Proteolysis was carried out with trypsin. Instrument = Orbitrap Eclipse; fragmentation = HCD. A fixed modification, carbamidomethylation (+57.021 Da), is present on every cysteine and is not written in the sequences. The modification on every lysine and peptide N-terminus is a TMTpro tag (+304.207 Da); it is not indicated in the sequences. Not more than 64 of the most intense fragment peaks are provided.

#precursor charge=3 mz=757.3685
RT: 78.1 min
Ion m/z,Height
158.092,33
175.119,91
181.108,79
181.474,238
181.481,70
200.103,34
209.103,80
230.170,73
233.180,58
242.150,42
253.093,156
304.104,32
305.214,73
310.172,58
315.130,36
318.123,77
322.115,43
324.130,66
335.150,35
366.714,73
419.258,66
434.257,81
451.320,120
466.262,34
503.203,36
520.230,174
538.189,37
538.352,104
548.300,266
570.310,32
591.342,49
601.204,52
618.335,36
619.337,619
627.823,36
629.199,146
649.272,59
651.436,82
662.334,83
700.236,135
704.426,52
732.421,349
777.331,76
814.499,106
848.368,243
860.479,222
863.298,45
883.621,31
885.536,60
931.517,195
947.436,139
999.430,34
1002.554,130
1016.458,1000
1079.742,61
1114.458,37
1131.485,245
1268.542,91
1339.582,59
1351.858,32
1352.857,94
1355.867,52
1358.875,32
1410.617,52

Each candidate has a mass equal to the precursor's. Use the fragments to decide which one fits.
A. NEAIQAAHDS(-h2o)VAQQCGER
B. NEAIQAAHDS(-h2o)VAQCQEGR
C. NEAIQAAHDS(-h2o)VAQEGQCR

C, i.e. NEAIQAAHDS(-h2o)VAQEGQCR. Matched b and y ions: 20 for A, 20 for B and 22 for C.

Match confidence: very likely
Identified fragments:
158.092  y1-NH3
175.119  y1
181.108  int. AH-CO
200.103  int. QA
209.103  int. AH
242.150  int. IQ
253.093  int. HD
304.104  int. HDS(-h2o)-H2O
305.214  intact tag
315.130  int. QEG
318.123  y2-NH3
322.115  int. HDS(-h2o)
324.130  int. AHD
335.150  y2
419.258  b1
503.203  y4-NH3
520.230  y4
548.300  b2
570.310  b8++
591.342  a3
619.337  b3
627.823  b9++
649.272  y5
662.334  b10++
704.426  a4
732.421  b4
777.331  y6
848.368  y7
860.479  b5
931.517  b6
947.436  y8
999.430  y9-NH3
1002.554  b7
1016.458  y9
1114.458  y10-NH3
1131.485  y10
1268.542  y11
1339.582  y12
1410.617  y13